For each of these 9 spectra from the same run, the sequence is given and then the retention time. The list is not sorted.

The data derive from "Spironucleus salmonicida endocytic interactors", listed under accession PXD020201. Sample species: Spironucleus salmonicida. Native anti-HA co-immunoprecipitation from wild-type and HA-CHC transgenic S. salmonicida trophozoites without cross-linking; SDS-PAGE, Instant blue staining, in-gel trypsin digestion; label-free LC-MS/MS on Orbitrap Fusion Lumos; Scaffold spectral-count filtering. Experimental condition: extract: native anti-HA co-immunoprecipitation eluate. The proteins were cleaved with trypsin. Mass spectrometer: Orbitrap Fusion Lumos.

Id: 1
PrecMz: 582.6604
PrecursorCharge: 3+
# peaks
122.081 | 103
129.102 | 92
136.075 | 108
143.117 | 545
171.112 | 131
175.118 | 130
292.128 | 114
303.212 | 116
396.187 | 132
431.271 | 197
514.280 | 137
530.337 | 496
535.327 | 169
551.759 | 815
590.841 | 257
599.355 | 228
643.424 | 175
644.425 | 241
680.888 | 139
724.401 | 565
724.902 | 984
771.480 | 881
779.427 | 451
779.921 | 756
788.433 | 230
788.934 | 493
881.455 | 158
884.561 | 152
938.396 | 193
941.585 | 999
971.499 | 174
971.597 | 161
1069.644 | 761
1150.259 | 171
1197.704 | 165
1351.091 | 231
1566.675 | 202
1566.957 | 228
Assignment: AVQSYQQGIQIVQKR
Conf.: very high, 99%
Other possibilities: none
Assigned peaks: 136.08 = Imm-Y | 143.12 = a2+ | 171.11 = b2+ | 175.12 = y1+ | 292.13 = internal YQ | 303.21 = y2+ | 431.27 = y3+ | 530.34 = y4+ | 535.33 = y9++ | 590.84 = y10-NH3++ | 599.36 = y10++ | 643.42 = y5+ | 680.89 = y11++ | 724.40 = y12++ | 724.90 = y12++ 13C | 771.48 = y6+ | 779.43 = y13-H2O++ | 779.92 = y13-NH3++ | 788.43 = y13++ | 884.56 = y7+ | 941.59 = y8+ | 1069.64 = y9+ | 1197.70 = y10+
tR = 21.3 min

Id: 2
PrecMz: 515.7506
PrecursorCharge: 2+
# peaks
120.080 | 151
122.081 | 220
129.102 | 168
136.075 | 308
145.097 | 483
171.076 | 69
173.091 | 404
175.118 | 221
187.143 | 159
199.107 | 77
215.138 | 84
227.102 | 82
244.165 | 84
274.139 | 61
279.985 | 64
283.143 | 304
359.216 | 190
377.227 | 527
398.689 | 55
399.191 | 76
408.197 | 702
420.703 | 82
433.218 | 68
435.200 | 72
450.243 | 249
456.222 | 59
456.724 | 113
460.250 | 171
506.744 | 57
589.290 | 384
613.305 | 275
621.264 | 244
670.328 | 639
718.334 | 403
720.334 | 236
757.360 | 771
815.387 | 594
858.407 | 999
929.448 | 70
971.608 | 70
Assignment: TATSGYFQR
Conf.: very high, 99%
Other possibilities: none
Assigned peaks: 120.08 = Imm-F | 136.08 = Imm-Y | 145.10 = a2+ | 173.09 = b2+ | 175.12 = y1+ | 274.14 = b3+ | 420.70 = y7-H2O++ | 433.22 = y3-NH3+ | 450.24 = y3+ | 456.22 = y8-H2O++ | 506.74 = parent-H2O++ | 613.31 = y4+ | 670.33 = y5+ | 757.36 = y6+ | 858.41 = y7+ | 929.45 = y8+
Another precursor seems to contribute: ITPEEAVDR, 2+, precursor 515.26. Ions: 215.14 = b2+ | 460.25 = y4+ | 589.29 = y5+ | 718.33 = y6+ | 815.39 = y7+
tR = 18.4 min

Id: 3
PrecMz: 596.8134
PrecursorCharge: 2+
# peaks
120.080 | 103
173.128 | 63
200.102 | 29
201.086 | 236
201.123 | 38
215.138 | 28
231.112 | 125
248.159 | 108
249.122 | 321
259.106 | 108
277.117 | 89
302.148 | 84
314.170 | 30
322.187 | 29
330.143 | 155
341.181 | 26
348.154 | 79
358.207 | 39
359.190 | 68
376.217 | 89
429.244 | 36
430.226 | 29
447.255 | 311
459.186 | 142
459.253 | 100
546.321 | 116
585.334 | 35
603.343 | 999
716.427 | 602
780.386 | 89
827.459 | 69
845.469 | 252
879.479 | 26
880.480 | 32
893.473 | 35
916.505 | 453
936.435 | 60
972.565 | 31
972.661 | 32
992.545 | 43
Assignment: EFAELGVAQTK
Conf.: very high, 99%
Other possibilities: none
Assigned peaks: 120.08 = Imm-F | 200.10 = internal AQ | 201.09 = internal AE | 248.16 = y2+ | 249.12 = a2+ | 259.11 = b2-H2O+ | 277.12 = b2+ | 314.17 = internal AEL | 330.14 = b3-H2O+ | 348.15 = b3+ | 358.21 = y3-H2O+ | 359.19 = y3-NH3+ | 376.22 = y3+ | 429.24 = y4-H2O+ | 430.23 = y4-NH3+ | 447.26 = y4+ | 459.19 = b4-H2O+ | 546.32 = y5+ | 585.33 = y6-H2O+ | 603.34 = y6+ | 716.43 = y7+ | 827.46 = y8-H2O+ | 845.47 = y8+ | 916.51 = y9+
tR = 23.6 min

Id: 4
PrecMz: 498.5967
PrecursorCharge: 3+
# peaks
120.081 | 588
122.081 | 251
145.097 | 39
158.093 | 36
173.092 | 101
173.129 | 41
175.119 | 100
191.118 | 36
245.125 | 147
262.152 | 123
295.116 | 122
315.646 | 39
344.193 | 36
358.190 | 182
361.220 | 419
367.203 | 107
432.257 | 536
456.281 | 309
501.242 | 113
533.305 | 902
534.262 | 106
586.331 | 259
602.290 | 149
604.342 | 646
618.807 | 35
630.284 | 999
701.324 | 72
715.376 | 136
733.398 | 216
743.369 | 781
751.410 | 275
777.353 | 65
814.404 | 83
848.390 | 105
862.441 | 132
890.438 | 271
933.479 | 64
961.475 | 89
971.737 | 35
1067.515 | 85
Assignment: SQREEIFATAVSR
Conf.: very high, 99%
Other possibilities: none
Assigned peaks: 120.08 = Imm-F | 145.10 = internal AT-CO | 158.09 = y1-NH3+ | 173.09 = internal AT | 175.12 = y1+ | 245.13 = y2-NH3+ | 262.15 = y2+ | 315.65 = b5++ | 344.19 = y3-NH3+ | 361.22 = y3+ | 367.20 = y7-H2O++ | 432.26 = y4+ | 501.24 = b4+ | 533.31 = y5+ | 586.33 = y6-H2O+ | 602.29 = a5+ | 604.34 = y6+ | 630.28 = b5+ | 715.38 = a6+ | 733.40 = y7-H2O+ | 743.37 = b6+ | 751.41 = y7+ | 862.44 = a7+ | 890.44 = b7+ | 933.48 = a8+ | 961.48 = b8+
tR = 22.4 min

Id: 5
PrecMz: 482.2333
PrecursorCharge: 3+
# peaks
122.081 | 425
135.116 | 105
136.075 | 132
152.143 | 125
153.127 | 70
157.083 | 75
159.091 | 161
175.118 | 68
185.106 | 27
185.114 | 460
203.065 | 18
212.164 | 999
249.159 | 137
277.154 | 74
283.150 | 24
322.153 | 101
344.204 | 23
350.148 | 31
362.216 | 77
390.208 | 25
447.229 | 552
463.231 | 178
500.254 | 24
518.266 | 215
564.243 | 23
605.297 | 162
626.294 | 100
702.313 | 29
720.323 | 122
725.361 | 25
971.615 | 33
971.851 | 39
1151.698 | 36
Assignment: YLWYVDSAGSQR
Conf.: very high, 99%
Other possibilities: none
Assigned peaks: 136.08 = Imm-Y | 159.09 = Imm-W | 175.12 = y1+ | 203.07 = internal DS | 249.16 = a2+ | 277.15 = b2+ | 322.15 = internal WY-CO | 350.15 = internal WY | 390.21 = y3+ | 447.23 = y4+ | 463.23 = b3+ | 500.25 = y5-H2O+ | 518.27 = y5+ | 564.24 = internal WYVD | 605.30 = y6+ | 626.29 = b4+ | 702.31 = y7-H2O+ | 720.32 = y7+ | 725.36 = b5+
tR = 27.8 min

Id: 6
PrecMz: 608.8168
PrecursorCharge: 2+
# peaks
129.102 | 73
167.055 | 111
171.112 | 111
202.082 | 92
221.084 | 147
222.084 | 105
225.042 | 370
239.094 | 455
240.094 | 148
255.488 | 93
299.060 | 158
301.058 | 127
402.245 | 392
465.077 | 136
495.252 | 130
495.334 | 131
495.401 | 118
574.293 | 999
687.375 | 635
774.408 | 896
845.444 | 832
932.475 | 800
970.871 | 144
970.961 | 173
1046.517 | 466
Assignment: VANSASIGDVQR
Conf.: very high, 99%
Other possibilities: none
Assigned peaks: 171.11 = b2+ | 202.08 = internal NS | 402.25 = y3+ | 574.29 = y5+ | 687.38 = y6+ | 774.41 = y7+ | 845.44 = y8+ | 932.48 = y9+ | 1046.52 = y10+
tR = 17.1 min

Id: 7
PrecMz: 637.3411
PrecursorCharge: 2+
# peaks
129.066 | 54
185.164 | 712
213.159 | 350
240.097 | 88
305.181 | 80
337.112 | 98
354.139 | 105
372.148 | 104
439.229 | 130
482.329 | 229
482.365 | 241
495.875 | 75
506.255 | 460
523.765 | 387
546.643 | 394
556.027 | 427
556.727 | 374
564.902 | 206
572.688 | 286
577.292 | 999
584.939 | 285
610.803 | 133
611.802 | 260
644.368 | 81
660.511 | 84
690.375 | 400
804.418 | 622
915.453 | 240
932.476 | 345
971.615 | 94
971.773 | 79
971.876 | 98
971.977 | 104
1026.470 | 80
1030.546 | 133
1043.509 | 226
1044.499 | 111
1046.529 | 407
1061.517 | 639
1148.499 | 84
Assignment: LVEQNIASNGTK
Conf.: very high, 99%
Other possibilities: none
Assigned peaks: 185.16 = a2+ | 213.16 = b2+ | 305.18 = y3+ | 354.14 = internal EQN-H2O | 372.15 = internal EQN | 506.26 = y5+ | 577.29 = y6+ | 690.38 = y7+ | 804.42 = y8+ | 915.45 = y9-NH3+ | 932.48 = y9+ | 1043.51 = y10-H2O+ | 1044.50 = y10-NH3+ | 1061.52 = y10+
tR = 16.8 min

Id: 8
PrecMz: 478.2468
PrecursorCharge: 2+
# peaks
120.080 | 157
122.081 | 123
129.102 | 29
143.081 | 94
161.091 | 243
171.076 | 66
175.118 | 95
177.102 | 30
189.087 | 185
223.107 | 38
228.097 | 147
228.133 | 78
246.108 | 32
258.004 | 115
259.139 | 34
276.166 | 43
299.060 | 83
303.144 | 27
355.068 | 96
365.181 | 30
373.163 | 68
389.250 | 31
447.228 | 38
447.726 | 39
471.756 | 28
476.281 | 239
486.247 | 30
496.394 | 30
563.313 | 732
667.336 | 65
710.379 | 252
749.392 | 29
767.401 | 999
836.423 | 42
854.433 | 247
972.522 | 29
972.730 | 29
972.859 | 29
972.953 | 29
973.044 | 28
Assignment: TSGFSSITR
Conf.: very high, 99%
Other possibilities: none
Assigned peaks: 120.08 = Imm-F | 161.09 = a2+ | 171.08 = b2-H2O+ | 175.12 = y1+ | 189.09 = b2+ | 228.10 = b3-H2O+ | 246.11 = b3+ | 259.14 = y2-NH3+ | 276.17 = y2+ | 389.25 = y3+ | 476.28 = y4+ | 563.31 = y5+ | 710.38 = y6+ | 749.39 = y7-H2O+ | 767.40 = y7+ | 836.42 = y8-H2O+ | 854.43 = y8+
tR = 19.4 min

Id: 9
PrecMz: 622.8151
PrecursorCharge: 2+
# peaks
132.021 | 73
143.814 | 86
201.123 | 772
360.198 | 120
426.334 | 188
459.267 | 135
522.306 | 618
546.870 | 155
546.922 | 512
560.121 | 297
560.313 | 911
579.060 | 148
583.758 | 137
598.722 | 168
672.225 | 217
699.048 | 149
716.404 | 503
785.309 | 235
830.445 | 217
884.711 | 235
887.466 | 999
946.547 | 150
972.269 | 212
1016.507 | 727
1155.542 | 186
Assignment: DIEGNGVTVQGR
Conf.: very high, 99%
Other possibilities: none
Assigned peaks: 201.12 = a2+ | 360.20 = y3+ | 459.27 = y4+ | 560.31 = y5+ | 716.40 = y7+ | 830.45 = y8+ | 887.47 = y9+ | 1016.51 = y10+
tR = 17.7 min